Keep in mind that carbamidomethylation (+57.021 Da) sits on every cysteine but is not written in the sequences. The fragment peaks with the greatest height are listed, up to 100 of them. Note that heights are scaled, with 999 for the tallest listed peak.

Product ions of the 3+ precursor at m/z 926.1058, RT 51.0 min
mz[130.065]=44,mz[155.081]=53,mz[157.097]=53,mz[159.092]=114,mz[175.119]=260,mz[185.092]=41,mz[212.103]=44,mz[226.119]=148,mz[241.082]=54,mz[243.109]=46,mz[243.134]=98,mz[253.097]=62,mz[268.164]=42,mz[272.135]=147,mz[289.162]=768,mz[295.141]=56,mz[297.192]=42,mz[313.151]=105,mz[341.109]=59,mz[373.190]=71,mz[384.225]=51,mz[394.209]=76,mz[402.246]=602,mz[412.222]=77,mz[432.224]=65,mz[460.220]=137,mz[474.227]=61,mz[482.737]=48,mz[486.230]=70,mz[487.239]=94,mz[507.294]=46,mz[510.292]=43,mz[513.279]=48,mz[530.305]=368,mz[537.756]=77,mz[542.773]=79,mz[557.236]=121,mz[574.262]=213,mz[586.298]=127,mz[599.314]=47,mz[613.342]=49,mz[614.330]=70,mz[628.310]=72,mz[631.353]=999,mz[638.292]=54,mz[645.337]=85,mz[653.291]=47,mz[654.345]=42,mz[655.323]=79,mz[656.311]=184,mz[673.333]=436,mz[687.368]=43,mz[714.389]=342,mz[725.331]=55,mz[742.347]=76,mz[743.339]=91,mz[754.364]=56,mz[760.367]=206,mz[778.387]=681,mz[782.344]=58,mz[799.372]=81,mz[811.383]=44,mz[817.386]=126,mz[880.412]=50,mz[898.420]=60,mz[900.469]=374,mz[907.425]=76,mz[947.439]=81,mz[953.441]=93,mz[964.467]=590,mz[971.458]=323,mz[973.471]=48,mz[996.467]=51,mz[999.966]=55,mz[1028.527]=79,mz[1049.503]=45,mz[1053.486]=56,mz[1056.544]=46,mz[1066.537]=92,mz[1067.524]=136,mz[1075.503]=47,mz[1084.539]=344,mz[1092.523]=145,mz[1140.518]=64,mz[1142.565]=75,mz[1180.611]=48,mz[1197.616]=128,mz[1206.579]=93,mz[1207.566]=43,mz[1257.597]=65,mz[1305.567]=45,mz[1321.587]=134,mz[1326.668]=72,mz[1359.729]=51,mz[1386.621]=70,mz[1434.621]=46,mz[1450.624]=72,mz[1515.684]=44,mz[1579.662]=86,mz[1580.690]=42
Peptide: SPQFNVSGPGLLEEDNQWM(ox)TQINR (prob. 0.99)
PTMs: oxidation on M19
Formula: C119H182N34O41S
Theoretical neutral mass: 2775.2922 Da
Precursor mass error: +1.2 ppm
Matched intensity: 81%
Backbone bonds with an ion: 21 of 23
Observed mass: 2775.296 Da
Residues the ladder does not order: S1-P2, P9-G10
Marked peaks: y1 (175.119); y2 (289.162); y3 (402.246); y4 (530.305); y5 (631.353); y6 (778.387); y7 (964.467); y7²⁺ (482.737); y8 (1092.523); y9 (1206.579); y10 (1321.587); b2 (185.092); b3 (313.151); b4 (460.220); b5 (574.262); b6 (673.333); b7 (760.367); b8 (817.386); b10 (971.458); b11 (1084.539); b12 (1197.616); b13 (1326.668); y2-NH3 (272.135); y4-NH3 (513.279); y5-H2O (613.342); y5-NH3 (614.330); y6-CH4SO (714.389); y7-CH4SO (900.469); y7-NH3 (947.439); y7-NH3²⁺ (474.227); y8-CH4SO (1028.527); y8-NH3 (1075.503); y8-H2O²⁺ (537.756); y9-CH4SO (1142.565); y10-CH4SO (1257.597); y12-CH4SO (1515.684); y17-H2O²⁺ (999.966); b3-H2O (295.141); b5-NH3 (557.236); b6-H2O (655.323); b7-H2O (742.347); b7-NH3 (743.339); b8-H2O (799.372); b10-H2O (953.441); b11-H2O (1066.537); b11-NH3 (1067.524); a2 (157.097); a4 (432.224); a6 (645.337); a11 (1056.544); internal GP (155.081); internal GPG (212.103); internal PQ (226.119); internal NQ (243.109); internal LE (243.134); internal PGL (268.164); internal PQF (373.190); internal PGLLE (510.292); internal PQFNV (586.298); W immonium (159.092)

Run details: The sample derives from Homo sapiens. The fragmentation method was HCD.